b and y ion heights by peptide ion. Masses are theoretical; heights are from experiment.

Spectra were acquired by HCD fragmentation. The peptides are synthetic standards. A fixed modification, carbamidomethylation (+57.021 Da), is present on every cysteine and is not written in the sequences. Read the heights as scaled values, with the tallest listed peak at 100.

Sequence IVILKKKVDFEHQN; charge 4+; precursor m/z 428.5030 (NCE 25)
[133.061,7] (y1)
[213.160,12] (b2)
[261.119,4] (y2)
[326.244,2] (b3)
[346.574,4] (b9³⁺)
[398.178,1] (y3)
[462.589,5] (y11³⁺)
[484.298,4] (b12³⁺)
[500.284,47] (y12³⁺)
[526.984,3] (b13³⁺)
[527.221,1] (y4)
[533.307,100] (y13³⁺)
[572.791,4] (y9²⁺)
[636.838,7] (y10²⁺)
[657.413,2] (b11²⁺)
[674.289,4] (y5)
[693.380,14] (y11²⁺)
[725.943,3] (b12²⁺)
[749.922,2] (y12²⁺)
[789.316,1] (y6)

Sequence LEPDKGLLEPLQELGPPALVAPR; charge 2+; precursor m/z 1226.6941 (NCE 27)
[175.119,3] (y1)
[272.172,11] (y2)
[343.209,14] (y3)
[624.359,10] (y12²⁺)
[753.414,36] (b7)
[820.504,22] (y8)
[866.498,18] (b8)
[877.525,20] (y9)
[990.609,10] (y10)
[995.541,35] (b9)
[999.591,20] (y19²⁺)
[1105.631,100] (y21²⁺)
[1119.652,5] (y11)
[1170.152,6] (y22²⁺)
[1247.711,5] (y12)
[1457.848,56] (y14)
[1462.779,5] (b13)
[1586.890,19] (y15)
[1632.884,6] (b15)
[1699.974,6] (y16)
[1813.058,5] (y17)
[1870.080,10] (y18)

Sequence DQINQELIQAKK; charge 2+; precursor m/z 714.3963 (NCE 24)
[147.113,15] (y1)
[244.093,100] (b2)
[275.208,12] (y2)
[346.245,17] (y3)
[357.177,27] (b3)
[471.220,8] (b4)
[474.303,29] (y4)
[536.311,19] (y9²⁺)
[587.388,18] (y5)
[592.854,52] (y10²⁺)
[599.278,10] (b5)
[656.883,35] (y11²⁺)
[700.472,19] (y6)
[728.321,10] (b6)
[829.514,27] (y7)
[841.405,13] (b7)
[954.489,11] (b8)
[957.573,27] (y8)
[1071.616,97] (y9)
[1082.548,10] (b9)
[1153.585,8] (b10)
[1184.700,34] (y10)

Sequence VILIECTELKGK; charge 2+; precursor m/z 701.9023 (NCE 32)
[147.113,3] (y1)
[204.134,18] (y2)
[213.160,100] (b2)
[326.244,48] (b3)
[332.229,17] (y3)
[418.221,1] (y7²⁺)
[439.328,4] (b4)
[445.313,14] (y4)
[482.742,5] (y8²⁺)
[539.284,12] (y9²⁺)
[568.370,2] (b5)
[574.356,5] (y5)
[595.826,27] (y10²⁺)
[652.368,7] (y11²⁺)
[675.404,11] (y6)
[835.434,28] (y7)
[958.491,1] (b8)
[964.477,67] (y8)
[1077.561,45] (y9)
[1190.645,48] (y10)
[1303.729,2] (y11)

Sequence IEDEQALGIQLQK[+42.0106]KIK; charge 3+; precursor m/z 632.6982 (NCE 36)
[147.113,17] (y1)
[243.134,28] (b2)
[260.197,15] (y2)
[358.161,14] (b3)
[388.292,15] (y3)
[464.303,2] (y7²⁺)
[520.845,2] (y8²⁺)
[549.356,15] (y9²⁺)
[558.397,25] (y4)
[605.898,17] (y10²⁺)
[641.416,13] (y11²⁺)
[686.299,6] (b6)
[686.456,23] (y5)
[705.446,3] (y12²⁺)
[769.967,3] (y13²⁺)
[799.540,39] (y6)
[827.480,7] (y14²⁺)
[856.405,3] (b8)
[892.002,7] (y15²⁺)
[927.599,45] (y7)
[1040.683,17] (y8)
[1097.704,100] (y9)
[1210.788,33] (y10)
[1281.825,23] (y11)

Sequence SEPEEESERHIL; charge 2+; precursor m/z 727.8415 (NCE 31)
[217.082,11] (b2)
[245.186,5] (y2)
[382.245,4] (y3)
[538.346,4] (y4)
[605.752,7] (b10²⁺)
[619.804,100] (y10²⁺)
[662.294,6] (b11²⁺)
[667.389,5] (y5)
[754.421,9] (y6)
[883.463,12] (y7)
[1012.506,27] (y8)
[1073.438,3] (b9)
[1141.548,11] (y9)
[1210.497,9] (b10)
[1238.601,29] (y10)

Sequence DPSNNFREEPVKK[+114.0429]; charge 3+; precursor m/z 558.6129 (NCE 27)
[213.087,15] (b2)
[261.156,9] (y1)
[293.190,7] (y4²⁺)
[300.119,6] (b3)
[389.251,6] (y2)
[414.162,2] (b4)
[416.191,2] (b7²⁺)
[480.712,2] (b8²⁺)
[500.283,6] (y7²⁺)
[545.233,10] (b9²⁺)
[573.817,13] (y8²⁺)
[585.372,21] (y4)
[630.838,19] (y9²⁺)
[687.860,32] (y10²⁺)
[731.376,100] (y11²⁺)
[779.902,7] (y12²⁺)
[831.374,1] (b7)

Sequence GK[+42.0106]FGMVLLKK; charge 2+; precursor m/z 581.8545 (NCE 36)
[147.113,17] (y1)
[228.134,100] (b2)
[275.208,35] (y2)
[375.203,11] (b3)
[388.292,24] (y3)
[432.224,1] (b4)
[468.291,7] (y8²⁺)
[501.376,18] (y4)
[553.344,6] (y9²⁺)
[563.265,1] (b5)
[600.444,11] (y5)
[731.485,6] (y6)
[788.506,50] (y7)
[935.575,79] (y8)